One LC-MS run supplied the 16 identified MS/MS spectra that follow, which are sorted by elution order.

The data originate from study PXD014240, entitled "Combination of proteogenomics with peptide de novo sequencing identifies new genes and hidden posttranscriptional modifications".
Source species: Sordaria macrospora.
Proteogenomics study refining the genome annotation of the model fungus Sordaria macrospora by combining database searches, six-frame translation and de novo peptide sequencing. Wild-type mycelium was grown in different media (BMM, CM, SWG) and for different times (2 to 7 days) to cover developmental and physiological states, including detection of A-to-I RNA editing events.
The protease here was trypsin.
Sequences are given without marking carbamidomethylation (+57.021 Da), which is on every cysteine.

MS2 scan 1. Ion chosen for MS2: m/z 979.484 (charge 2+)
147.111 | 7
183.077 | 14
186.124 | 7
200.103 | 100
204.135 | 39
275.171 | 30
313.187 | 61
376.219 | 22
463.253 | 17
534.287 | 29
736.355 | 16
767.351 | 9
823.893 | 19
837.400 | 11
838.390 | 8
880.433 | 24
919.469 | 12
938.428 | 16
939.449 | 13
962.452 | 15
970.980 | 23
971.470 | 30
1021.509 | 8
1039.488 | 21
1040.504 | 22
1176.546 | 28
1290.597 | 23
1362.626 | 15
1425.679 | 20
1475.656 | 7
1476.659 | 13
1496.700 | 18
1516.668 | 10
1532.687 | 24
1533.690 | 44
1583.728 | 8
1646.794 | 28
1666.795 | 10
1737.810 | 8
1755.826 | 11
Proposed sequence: AQILGNANHTTTSDASTAGK (almost certain, 99%)
Intensity explained: 68%
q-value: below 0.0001
Species: Sordaria macrospora
Measured neutral mass: 1956.953 Da
Fragment matches: 147.111: y1, 204.135: y2, 275.171: y3, 376.219: y4, 463.253: y5, 534.287: y6, 736.355: y8, 837.400: y9, 938.428: y10, 1039.488: y11, 1176.546: y12, 1290.597: y13, 1475.656: y15, 1532.687: y16, 200.103: b2, 313.187: b3, 919.469: b9, 186.124: y2-H2O, 183.077: b2-NH3, 1666.795: b17-NH3, 1737.810: b18-NH3, 970.980: precursor-NH3++, 1533.690: y16 isotope

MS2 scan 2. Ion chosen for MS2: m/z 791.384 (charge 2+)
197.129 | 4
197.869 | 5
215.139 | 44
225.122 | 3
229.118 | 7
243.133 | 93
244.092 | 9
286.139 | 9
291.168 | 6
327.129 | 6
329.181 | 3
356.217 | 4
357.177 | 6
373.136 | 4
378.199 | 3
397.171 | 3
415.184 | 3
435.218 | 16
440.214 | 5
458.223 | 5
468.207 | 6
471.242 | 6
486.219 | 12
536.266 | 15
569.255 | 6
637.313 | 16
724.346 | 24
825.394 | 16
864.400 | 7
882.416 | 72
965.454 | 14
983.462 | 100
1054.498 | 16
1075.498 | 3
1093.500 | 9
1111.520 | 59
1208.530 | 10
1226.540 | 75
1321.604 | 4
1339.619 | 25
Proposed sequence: LEIDGATGTSTTGSGSK (almost certain, 99%)
Intensity explained: 91%
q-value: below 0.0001
Species: Sordaria macrospora
Measured neutral mass: 1580.753 Da
Fragment matches: 291.168: y3, 378.199: y4, 435.218: y5, 536.266: y6, 637.313: y7, 724.346: y8, 825.394: y9, 882.416: y10, 983.462: y11, 1054.498: y12, 1111.520: y13, 1226.540: y14, 1339.619: y15, 243.133: b2, 356.217: b3, 471.242: b4, 864.400: y10-H2O, 965.454: y11-H2O, 1093.500: y13-H2O, 1208.530: y14-H2O, 225.122: b2-H2O, 215.139: a2, 229.118: int. ID, 244.092: int. DGA, 286.139: int. IDG, 357.177: int. IDGA, 415.184: int. EIDG

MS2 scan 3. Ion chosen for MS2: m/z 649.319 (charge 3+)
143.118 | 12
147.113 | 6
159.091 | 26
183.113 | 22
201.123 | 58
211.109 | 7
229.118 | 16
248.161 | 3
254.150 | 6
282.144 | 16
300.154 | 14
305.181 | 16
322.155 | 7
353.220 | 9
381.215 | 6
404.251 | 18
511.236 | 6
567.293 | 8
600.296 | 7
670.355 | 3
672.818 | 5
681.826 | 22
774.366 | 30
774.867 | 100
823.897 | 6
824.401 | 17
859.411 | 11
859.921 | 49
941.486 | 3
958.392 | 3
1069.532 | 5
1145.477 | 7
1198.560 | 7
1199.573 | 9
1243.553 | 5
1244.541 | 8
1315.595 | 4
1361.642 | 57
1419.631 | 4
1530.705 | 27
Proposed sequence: EVAVWYEENRHEVGTK (almost certain, 99%)
Intensity explained: 55%
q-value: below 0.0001
Species: Sordaria macrospora
Measured neutral mass: 1944.935 Da
Fragment matches: 147.113: y1, 248.161: y2, 305.181: y3, 404.251: y4, 670.355: y6, 1069.532: y9, 1198.560: y10, 1361.642: y11, 774.366: y12++, 823.897: y13++, 859.411: y14++, 229.118: b2, 300.154: b3, 672.818: y11-NH3++, 1530.705: y12-NH3, 211.109: b2-H2O, 282.144: b3-H2O, 381.215: b4-H2O, 567.293: b5-H2O, 201.123: a2, 159.091: imm W, 1199.573: y10 isotope

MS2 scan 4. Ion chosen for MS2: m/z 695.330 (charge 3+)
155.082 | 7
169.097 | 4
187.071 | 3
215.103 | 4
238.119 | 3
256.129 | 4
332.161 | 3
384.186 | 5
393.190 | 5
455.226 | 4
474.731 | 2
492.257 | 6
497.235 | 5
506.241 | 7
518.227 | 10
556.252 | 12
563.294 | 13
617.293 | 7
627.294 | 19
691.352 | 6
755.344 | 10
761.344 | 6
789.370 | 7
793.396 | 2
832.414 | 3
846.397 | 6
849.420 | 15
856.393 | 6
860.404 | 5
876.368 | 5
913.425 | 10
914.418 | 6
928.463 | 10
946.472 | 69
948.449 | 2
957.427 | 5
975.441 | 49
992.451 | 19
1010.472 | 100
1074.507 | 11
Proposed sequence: VDDKPAYGEVPGTQAYAM(ox)R (almost certain, 99%)
Intensity explained: 88%
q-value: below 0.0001
Species: Sordaria macrospora
Measured neutral mass: 2082.968 Da
Fragment matches: 393.190: y3, 556.252: y4, 627.294: y5, 755.344: y6, 856.393: y7, 913.425: y8, 1010.472: y9, 215.103: b2, 789.370: b7, 846.397: b8, 975.441: b9, 1074.507: b10, 492.257: y4-CH4SO, 563.294: y5-CH4SO, 691.352: y6-CH4SO, 849.420: y8-CH4SO, 946.472: y9-CH4SO, 992.451: y9-H2O, 497.235: y9-NH3++, 957.427: b9-H2O, 155.082: int. PG, 169.097: int. PA, 187.071: int. GE, 238.119: int. PGT-H2O, 256.129: int. PGT, 332.161: int. PAY, 384.186: int. PGTQ, 455.226: int. PGTQA, 617.293: int. PAYGEV

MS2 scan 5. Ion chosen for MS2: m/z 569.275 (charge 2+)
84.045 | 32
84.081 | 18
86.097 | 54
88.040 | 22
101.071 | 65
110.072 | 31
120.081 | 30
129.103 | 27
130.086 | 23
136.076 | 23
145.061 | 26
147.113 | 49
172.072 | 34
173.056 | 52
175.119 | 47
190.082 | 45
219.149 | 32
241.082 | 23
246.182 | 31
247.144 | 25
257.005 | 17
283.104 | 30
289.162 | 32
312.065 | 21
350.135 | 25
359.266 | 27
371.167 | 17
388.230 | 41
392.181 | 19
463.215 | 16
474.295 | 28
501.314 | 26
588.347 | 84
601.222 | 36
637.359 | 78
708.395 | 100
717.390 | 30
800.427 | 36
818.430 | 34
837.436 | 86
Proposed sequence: DGQEAYDLVK (almost certain, 99%)
Intensity explained: 55%
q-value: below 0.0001
Species: Sordaria macrospora
Measured neutral mass: 1136.535 Da
Fragment matches: 147.113: y1, 246.182: y2, 359.266: y3, 474.295: y4, 637.359: y5, 708.395: y6, 837.436: y7, 173.056: b2, 129.103: y1-H2O, 130.086: y1-NH3, 283.104: b3-H2O, 88.040: a1, 145.061: a2, 350.135: int. AYD, 392.181: int. YDL, 84.045: imm E-H2O, 84.081: imm K-NH3, 86.097: imm L/I, 101.071: imm Q, 136.076: imm Y

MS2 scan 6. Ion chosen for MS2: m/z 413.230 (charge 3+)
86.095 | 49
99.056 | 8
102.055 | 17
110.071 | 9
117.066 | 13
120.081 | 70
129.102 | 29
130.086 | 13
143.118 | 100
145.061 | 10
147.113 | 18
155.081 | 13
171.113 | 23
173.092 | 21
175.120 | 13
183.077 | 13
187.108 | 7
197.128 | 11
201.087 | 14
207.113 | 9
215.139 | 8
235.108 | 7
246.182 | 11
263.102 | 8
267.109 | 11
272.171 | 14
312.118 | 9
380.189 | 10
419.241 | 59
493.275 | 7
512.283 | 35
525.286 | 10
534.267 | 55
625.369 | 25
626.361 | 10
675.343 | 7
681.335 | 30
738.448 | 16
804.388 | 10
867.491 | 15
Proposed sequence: AVEAELLHEVK (almost certain, 99%)
Intensity explained: 46%
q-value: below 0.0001
Species: Sordaria macrospora
Measured neutral mass: 1236.668 Da
Fragment matches: 147.113: y1, 246.182: y2, 512.283: y4, 625.369: y5, 738.448: y6, 867.491: y7, 171.113: b2, 129.102: y1-H2O, 130.086: y1-NH3, 525.286: y9-H2O++, 143.118: a2, 493.275: int. ELLH, 86.095: imm L/I, 102.055: imm E, 110.071: imm H

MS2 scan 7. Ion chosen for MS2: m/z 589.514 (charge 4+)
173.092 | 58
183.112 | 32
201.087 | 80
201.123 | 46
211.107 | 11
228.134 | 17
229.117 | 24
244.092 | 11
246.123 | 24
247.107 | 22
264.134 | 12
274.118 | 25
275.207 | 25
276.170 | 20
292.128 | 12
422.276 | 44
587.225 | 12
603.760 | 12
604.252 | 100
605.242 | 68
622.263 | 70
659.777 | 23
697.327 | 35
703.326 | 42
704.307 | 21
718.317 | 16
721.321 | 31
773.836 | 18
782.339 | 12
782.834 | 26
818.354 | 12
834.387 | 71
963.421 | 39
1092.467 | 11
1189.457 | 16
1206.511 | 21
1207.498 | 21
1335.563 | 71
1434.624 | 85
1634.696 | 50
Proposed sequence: QYSWGVAEVENEEHCDFKK (almost certain, 99%)
Intensity explained: 87%
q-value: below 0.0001
Species: Sordaria macrospora
Measured neutral mass: 2354.027 Da
Fragment matches: 275.207: y2, 422.276: y3, 697.327: y5, 834.387: y6, 963.421: y7, 1092.467: y8, 1206.511: y9, 603.760: y9++, 1335.563: y10, 1434.624: y11, 782.339: y12++, 1634.696: y13, 292.128: b2, 622.263: b5, 721.321: b6, 659.777: y10-NH3++, 773.836: y12-NH3++, 274.118: b2-H2O, 604.252: b5-H2O, 605.242: b5-NH3, 703.326: b6-H2O, 704.307: b6-NH3, 264.134: a2, 173.092: int. AE-CO, 201.087: int. AE, 201.123: int. EV-CO, 211.107: int. EV-H2O, 228.134: int. GVA, 229.117: int. EV, 244.092: int. EN, 276.170: int. FK

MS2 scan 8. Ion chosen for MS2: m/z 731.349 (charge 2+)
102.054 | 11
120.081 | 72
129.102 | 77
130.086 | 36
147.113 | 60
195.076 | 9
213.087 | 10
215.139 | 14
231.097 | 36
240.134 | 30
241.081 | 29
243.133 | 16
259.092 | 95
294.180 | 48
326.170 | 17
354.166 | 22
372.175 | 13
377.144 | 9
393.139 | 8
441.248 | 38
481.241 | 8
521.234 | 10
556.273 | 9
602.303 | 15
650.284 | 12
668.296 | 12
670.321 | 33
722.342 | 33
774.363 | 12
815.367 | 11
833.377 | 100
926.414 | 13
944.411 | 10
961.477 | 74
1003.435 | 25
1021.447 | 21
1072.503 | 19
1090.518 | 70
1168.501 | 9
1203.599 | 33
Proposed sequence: EEIEKYNDFFK (almost certain, 99%)
Intensity explained: 90%
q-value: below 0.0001
Species: Sordaria macrospora
Measured neutral mass: 1460.683 Da
Fragment matches: 147.113: y1, 294.180: y2, 441.248: y3, 556.273: y4, 670.321: y5, 833.377: y6, 961.477: y7, 481.241: y7++, 1090.518: y8, 1203.599: y9, 602.303: y9++, 259.092: b2, 372.175: b3, 1021.447: b8, 1168.501: b9, 129.102: y1-H2O, 130.086: y1-NH3, 815.367: y6-H2O, 1072.503: y8-H2O, 241.081: b2-H2O, 354.166: b3-H2O, 774.363: b6-H2O, 1003.435: b8-H2O, 102.054: a1, 231.097: a2, 722.342: precursor-H2O++, 215.139: int. EI-CO, 243.133: int. EI, 377.144: int. NDF, 393.139: int. YND, 521.234: int. KYND, 120.081: imm F

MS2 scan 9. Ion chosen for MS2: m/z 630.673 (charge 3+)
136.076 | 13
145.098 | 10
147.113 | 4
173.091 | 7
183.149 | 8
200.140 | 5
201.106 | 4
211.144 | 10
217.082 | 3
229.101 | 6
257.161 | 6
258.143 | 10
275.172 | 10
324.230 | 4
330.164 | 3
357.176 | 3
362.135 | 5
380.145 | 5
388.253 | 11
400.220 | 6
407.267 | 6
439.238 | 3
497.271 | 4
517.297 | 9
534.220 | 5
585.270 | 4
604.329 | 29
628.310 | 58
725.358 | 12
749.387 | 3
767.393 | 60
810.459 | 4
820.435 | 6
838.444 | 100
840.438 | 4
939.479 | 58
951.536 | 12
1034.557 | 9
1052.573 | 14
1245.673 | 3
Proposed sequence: AKAEPMPLITAYSEIQK (almost certain, 99%)
Intensity explained: 96%
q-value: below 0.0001
Species: Sordaria macrospora
Measured neutral mass: 1888.997 Da
Fragment matches: 147.113: y1, 275.172: y2, 388.253: y3, 517.297: y4, 604.329: y5, 767.393: y6, 939.479: y8, 200.140: b2, 400.220: b4, 497.271: b5, 628.310: b6, 725.358: b7, 838.444: b8, 951.536: b9, 1052.573: b10, 257.161: y2-H2O, 258.143: y2-NH3, 749.387: y6-H2O, 1245.673: y11-NH3, 820.435: b8-H2O, 1034.557: b10-H2O, 810.459: a8, 145.098: int. TA-CO, 173.091: int. TA, 183.149: int. PL-CO, 201.106: int. PM-CO, 211.144: int. PL, 217.082: int. SE, 229.101: int. PM, 324.230: int. PLI, 330.164: int. SEI, 362.135: int. YSE-H2O, 380.145: int. YSE, 439.238: int. PMPL, 136.076: imm Y

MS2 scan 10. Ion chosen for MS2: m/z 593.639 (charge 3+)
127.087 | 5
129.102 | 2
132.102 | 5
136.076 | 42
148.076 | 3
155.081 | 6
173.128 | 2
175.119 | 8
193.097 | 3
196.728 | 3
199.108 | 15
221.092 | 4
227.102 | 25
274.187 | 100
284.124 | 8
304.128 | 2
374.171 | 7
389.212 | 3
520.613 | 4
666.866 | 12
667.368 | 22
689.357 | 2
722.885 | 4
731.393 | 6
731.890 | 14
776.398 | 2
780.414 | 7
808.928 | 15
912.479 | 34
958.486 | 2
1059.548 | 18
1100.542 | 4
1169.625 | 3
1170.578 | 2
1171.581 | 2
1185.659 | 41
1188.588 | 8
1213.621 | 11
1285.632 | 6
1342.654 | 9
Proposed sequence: YGPEFPLTTIRDDVR (almost certain, 99%)
Intensity explained: 61%
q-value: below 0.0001
Species: Sordaria macrospora
Measured neutral mass: 1777.895 Da
Fragment matches: 175.119: y1, 274.187: y2, 389.212: y3, 1185.659: y10, 666.866: y11++, 731.393: y12++, 221.092: b2, 958.486: y8-NH3, 193.097: a2, 127.087: int. GP-CO, 155.081: int. GP, 199.108: int. PE-CO, 227.102: int. PE, 284.124: int. GPE, 374.171: int. PEF, 136.076: imm Y

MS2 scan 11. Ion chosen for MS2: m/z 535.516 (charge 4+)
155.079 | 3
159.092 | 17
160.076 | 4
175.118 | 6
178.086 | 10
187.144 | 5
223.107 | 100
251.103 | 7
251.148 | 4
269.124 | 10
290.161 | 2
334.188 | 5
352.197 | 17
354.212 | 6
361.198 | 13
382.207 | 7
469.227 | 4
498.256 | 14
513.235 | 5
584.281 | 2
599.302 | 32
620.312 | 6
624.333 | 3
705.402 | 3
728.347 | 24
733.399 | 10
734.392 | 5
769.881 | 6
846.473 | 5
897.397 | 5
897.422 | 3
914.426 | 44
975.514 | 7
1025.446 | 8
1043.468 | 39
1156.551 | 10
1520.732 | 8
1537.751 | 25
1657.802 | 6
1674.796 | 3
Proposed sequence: SYTLHPGNLLEWETHWR (almost certain, 99%)
Intensity explained: 83%
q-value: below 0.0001
Species: Sordaria macrospora
Measured neutral mass: 2138.035 Da
Fragment matches: 175.118: y1, 361.198: y2, 498.256: y3, 599.302: y4, 728.347: y5, 914.426: y6, 1043.468: y7, 1156.551: y8, 1537.751: y12, 1674.796: y13, 251.103: b2, 897.397: y6-NH3, 1025.446: y7-H2O, 513.235: y7-H2O++, 1520.732: y12-NH3, 584.281: b5-H2O, 223.107: a2, 251.148: int. LH, 269.124: int. PGN, 334.188: int. TLH-H2O, 352.197: int. TLH, 382.207: int. PGNL, 624.333: int. PGNLLE, 159.092: imm W

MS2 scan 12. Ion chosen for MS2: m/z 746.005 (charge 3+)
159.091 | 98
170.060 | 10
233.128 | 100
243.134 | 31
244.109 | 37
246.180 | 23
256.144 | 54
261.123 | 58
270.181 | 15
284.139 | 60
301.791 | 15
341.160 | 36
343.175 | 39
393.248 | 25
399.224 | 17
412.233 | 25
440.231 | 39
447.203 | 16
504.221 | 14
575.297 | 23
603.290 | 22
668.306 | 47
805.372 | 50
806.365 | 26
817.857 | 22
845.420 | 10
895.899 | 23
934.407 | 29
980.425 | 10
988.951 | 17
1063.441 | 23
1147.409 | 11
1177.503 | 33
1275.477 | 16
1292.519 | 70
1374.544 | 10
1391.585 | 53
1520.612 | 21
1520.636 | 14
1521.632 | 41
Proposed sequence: YPWGVIEVDNEEHCDFVK (almost certain, 99%)
Intensity explained: 83%
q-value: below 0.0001
Species: Sordaria macrospora
Measured neutral mass: 2234.993 Da
Fragment matches: 246.180: y2, 393.248: y3, 668.306: y5, 805.372: y6, 934.407: y7, 1063.441: y8, 1177.503: y9, 1292.519: y10, 1391.585: y11, 1520.636: y12, 261.123: b2, 447.203: b3, 504.221: b4, 603.290: b5, 845.420: b7, 1275.477: y10-NH3, 1374.544: y11-NH3, 233.128: a2, 575.297: a5, 243.134: int. IE, 244.109: int. WG, 256.144: int. PW-CO, 270.181: int. GVI, 284.139: int. PW, 341.160: int. PWG, 343.175: int. WGV, 399.224: int. GVIE, 440.231: int. PWGV, 159.091: imm W

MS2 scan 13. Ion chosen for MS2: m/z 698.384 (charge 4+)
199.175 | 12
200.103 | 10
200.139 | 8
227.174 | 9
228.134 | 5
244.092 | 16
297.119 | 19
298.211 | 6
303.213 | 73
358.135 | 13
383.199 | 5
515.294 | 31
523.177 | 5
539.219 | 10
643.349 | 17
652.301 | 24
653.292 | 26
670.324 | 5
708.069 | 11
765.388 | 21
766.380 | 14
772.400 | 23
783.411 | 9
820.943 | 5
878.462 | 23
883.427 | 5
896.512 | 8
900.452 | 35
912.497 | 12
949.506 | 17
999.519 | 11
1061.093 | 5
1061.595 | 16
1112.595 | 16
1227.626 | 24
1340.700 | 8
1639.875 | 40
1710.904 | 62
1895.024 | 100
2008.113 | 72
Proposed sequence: QANENIIIALAGNKLDLVQEQPDKR (almost certain, 99%)
Intensity explained: 93%
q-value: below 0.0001
Species: Sordaria macrospora
Measured neutral mass: 2789.507 Da
Fragment matches: 303.213: y2, 515.294: y4, 643.349: y5, 772.400: y6, 900.452: y7, 999.519: y8, 1112.595: y9, 1227.626: y10, 1340.700: y11, 1639.875: y14, 1710.904: y15, 912.497: y16++, 1895.024: y17, 2008.113: y18, 1061.093: y19++, 200.103: b2, 670.324: b6, 783.411: b7, 896.512: b17++, 883.427: y7-NH3, 297.119: b3-NH3, 539.219: b5-H2O, 652.301: b6-H2O, 653.292: b6-NH3, 765.388: b7-H2O, 766.380: b7-NH3, 878.462: b8-H2O, 949.506: b9-H2O, 200.139: int. NI-CO, 227.174: int. II, 228.134: int. NI, 244.092: int. NE, 298.211: int. IIA, 358.135: int. NEN

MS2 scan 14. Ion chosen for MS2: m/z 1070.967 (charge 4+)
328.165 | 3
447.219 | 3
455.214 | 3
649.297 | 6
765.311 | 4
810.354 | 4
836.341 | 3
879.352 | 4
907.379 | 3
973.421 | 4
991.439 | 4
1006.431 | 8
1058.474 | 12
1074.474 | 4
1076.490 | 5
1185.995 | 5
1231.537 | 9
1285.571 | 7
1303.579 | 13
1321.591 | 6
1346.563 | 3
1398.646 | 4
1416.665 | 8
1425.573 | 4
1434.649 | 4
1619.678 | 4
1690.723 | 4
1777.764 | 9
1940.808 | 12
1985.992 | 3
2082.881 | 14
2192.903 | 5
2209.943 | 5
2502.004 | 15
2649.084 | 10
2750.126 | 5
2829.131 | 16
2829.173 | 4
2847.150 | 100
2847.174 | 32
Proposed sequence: SGTPELDQYTQTIPTFMCQAAYSACIDSHKDDAMGQDK (highly likely, 90%)
Intensity explained: 52%
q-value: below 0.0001
Species: Sordaria macrospora
Measured neutral mass: 4279.839 Da
Fragment matches: 447.219: y4, 649.297: y6, 879.352: y8, 1231.537: y11, 1346.563: y12, 1619.678: y14, 1690.723: y15, 1777.764: y16, 1940.808: y17, 1006.431: y18++, 2082.881: y19, 1185.995: y21++, 2502.004: y22, 2649.084: y23, 2750.126: y24, 2847.174: y25, 991.439: b9, 1321.591: b12, 2829.173: y25-H2O, 973.421: b9-H2O, 1074.474: b10-H2O, 1303.579: b12-H2O, 1416.665: b13-H2O, 455.214: int. PELD, 765.311: int. PTFMCQ

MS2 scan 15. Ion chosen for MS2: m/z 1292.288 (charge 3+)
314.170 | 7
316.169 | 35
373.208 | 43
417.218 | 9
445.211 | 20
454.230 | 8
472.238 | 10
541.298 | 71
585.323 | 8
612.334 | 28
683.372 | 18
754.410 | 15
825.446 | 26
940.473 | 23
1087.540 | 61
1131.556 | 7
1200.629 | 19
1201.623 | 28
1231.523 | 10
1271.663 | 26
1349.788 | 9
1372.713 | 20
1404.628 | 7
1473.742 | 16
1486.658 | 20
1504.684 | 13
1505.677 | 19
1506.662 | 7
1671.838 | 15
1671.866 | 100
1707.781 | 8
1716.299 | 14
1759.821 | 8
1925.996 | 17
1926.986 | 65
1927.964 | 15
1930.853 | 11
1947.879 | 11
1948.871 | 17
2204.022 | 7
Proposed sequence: MALEPTAAGSEFHGFETATPSAPTTTAIFDAAAAPAPEK (highly likely, 90%)
Intensity explained: 80%
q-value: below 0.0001
Species: Sordaria macrospora
Measured neutral mass: 3873.842 Da
Fragment matches: 373.208: y3, 541.298: y5, 612.334: y6, 683.372: y7, 754.410: y8, 825.446: y9, 940.473: y10, 1087.540: y11, 1200.629: y12, 1271.663: y13, 1372.713: y14, 1473.742: y15, 1671.866: y17, 1926.986: y20, 316.169: b3, 445.211: b4, 1948.871: b19, 1716.299: b35++, 1930.853: b19-H2O, 417.218: a4, 314.170: int. ALE, 454.230: int. PSAPT, 472.238: int. PTTTA, 585.323: int. PTTTAI, 1201.623: y12 isotope

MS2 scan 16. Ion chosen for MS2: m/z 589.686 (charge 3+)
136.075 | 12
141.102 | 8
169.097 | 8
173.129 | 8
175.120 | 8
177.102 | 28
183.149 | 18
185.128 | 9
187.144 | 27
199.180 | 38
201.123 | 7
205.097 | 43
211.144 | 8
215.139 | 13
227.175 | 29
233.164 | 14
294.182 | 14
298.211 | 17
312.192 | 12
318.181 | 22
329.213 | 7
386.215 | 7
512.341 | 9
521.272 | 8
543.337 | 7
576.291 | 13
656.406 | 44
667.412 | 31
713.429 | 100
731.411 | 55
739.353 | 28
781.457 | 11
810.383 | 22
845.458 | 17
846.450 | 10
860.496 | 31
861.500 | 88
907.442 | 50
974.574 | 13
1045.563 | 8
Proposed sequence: LLAITPITVNPIQM(ox)VK (highly likely, 90%)
Intensity explained: 28%
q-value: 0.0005
Species: Sordaria macrospora
Measured neutral mass: 1766.036 Da
Fragment matches: 521.272: y4, 731.411: y6, 845.458: y7, 1045.563: y9, 227.175: b2, 298.211: b3, 512.341: b5, 667.412: y6-CH4SO, 781.457: y7-CH4SO, 199.180: a2, 294.182: int. ITP-H2O, 312.192: int. ITP
Probably mixed in: GFLFGPSLALR [z=2] - 175.120: y1, 205.097: b2, 318.181: b3, 656.406: y6, 713.429: y7, 860.496: y8